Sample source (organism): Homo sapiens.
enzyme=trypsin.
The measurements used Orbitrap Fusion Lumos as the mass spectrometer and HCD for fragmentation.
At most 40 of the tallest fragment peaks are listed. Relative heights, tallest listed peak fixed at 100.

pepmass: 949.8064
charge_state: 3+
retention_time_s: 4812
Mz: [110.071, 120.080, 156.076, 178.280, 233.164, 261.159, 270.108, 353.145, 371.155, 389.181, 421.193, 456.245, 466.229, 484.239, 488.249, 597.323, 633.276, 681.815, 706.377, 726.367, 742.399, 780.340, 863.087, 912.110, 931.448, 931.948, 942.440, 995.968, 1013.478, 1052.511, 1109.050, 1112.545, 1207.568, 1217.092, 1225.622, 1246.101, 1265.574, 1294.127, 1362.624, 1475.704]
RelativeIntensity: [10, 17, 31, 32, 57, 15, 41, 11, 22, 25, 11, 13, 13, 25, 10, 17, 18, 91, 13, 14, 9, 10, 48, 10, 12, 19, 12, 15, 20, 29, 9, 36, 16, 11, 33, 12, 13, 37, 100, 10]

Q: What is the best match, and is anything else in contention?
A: {"IFPGDTILETGEVIPPMKEFPDQHH": "99%"}

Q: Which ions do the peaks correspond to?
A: H immonium 110.07, F immonium 120.08, y1 156.08, a2 233.16, b2 261.16, int PGD 270.11, int PGDT 371.16, y3 421.19, int PGDTI 484.24, int PGDTIL 597.32, y5 633.28, y11²⁺ 681.82, y6 780.34, y23³⁺ 863.09, y24³⁺ 912.11, y16²⁺ 931.45, y16²⁺ iso1 931.95, y17²⁺ 995.97, y18²⁺ 1052.51, y19²⁺ 1109.05, y21²⁺ 1217.09, y10 1265.57, y23²⁺ 1294.13, y11 1362.62, y12 1475.70